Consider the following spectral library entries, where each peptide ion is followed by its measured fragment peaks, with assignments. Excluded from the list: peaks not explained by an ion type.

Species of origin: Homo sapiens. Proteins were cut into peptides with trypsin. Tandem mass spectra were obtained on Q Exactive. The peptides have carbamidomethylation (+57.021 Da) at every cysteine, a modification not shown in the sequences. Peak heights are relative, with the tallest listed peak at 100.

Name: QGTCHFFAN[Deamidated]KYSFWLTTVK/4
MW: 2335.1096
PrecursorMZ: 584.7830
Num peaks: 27
147.113 49 y(1)+
159.091 96 immonium W
173.128 21 internal TV-CO
187.144 22 internal LT-CO
197.128 12 internal LT-H2O
201.123 12 internal TV
215.138 18 internal LT
244.128 25 internal N[Deamidated]K
246.180 23 y(2)+
347.233 23 y(3)+
357.144 17 b(6)-H2O++
448.276 100 y(4)+
561.361 85 y(5)+
566.211 49 b(5)-H2O+
567.201 48 b(5)-NH3+
694.364 15 y(11)++
713.297 14 b(12)-NH3++
714.259 33 b(6)-NH3+
747.444 74 y(6)+
861.334 53 b(7)-NH3+
894.501 29 y(7)+
932.372 48 b(8)-NH3+
981.542 64 y(8)+
1047.401 22 b(9)-NH3+
1064.426 14 b(9)+
1144.603 64 y(9)+
1605.828 43 y(13)+
Reliability: 0.95

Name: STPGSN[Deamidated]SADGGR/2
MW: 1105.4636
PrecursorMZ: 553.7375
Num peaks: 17
155.081 4 internal PG
161.092 2 a(2)+
175.119 8 y(1)+
189.087 2 b(2)+
289.161 6 y(3)+
357.139 3 internal PGSN[Deamidated]
404.192 2 y(4)+
475.229 2 y(5)+
544.248 1 y(6)-H2O+
544.737 3 precursor-H2O++
562.258 10 y(6)+
677.283 3 y(7)+
764.316 8 y(8)+
803.329 1 y(9)-H2O+
821.340 21 y(9)+
900.378 11 y(10)-H2O+
918.389 100 y(10)+
Reliability: 0.99

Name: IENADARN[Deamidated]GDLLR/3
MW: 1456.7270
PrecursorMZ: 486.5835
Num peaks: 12
158.092 17 y(1)-NH3+
175.119 86 y(1)+
215.139 33 a(2)+
243.133 11 b(2)+
288.202 17 y(2)+
401.285 19 y(3)+
573.333 22 y(5)+
688.359 8 y(6)+
915.500 64 y(8)+
1215.601 100 y(11)+
1327.618 7 y(12)-NH3+
1344.646 87 y(12)+
Reliability: 0.99